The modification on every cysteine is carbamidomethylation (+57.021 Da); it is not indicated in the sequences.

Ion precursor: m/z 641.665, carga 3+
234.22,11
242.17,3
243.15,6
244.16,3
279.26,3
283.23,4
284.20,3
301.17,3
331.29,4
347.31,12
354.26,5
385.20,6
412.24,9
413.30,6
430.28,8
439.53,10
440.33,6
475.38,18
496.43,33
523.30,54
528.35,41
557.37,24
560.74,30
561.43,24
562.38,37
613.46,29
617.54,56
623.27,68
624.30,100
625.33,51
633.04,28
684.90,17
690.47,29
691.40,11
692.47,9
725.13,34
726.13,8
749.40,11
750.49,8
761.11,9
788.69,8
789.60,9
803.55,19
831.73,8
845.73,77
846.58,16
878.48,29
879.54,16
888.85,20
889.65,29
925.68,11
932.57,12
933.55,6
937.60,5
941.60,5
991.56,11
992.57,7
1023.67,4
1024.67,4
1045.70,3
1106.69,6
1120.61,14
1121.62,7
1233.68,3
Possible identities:
1) YYSFLEHLYFRLGSK (0.95)
Modifications: none
Molecular formula: C94H131N21O23
Theoretical neutral mass: 1921.9727 Da
Bond coverage: 3 of 14
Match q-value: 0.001
Taxon: Saccharomyces cerevisiae
Precursor neutral mass: 1921.973 Da
Annotated peaks: 845.73 is b13^2 | 560.74 is y5 or y9^2 | 690.47 is y6-NH3 | 561.43 is b4 | 803.55 is b6 | 1120.61 is y9 | 691.40 is y6-NH3 isotope | 234.22 is y2 | 1121.62 is y9 isotope

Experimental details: Organism of origin: Saccharomyces cerevisiae. Recorded for this sample: material: Snf2-GFP affinity purification; extract: GFP nanobody pull-down, in-gel trypsin digest. The sample was digested using trypsin. The mass spectrometer was Orbitrap Fusion. The fragment scans are low resolution (about ±0.5 m/z).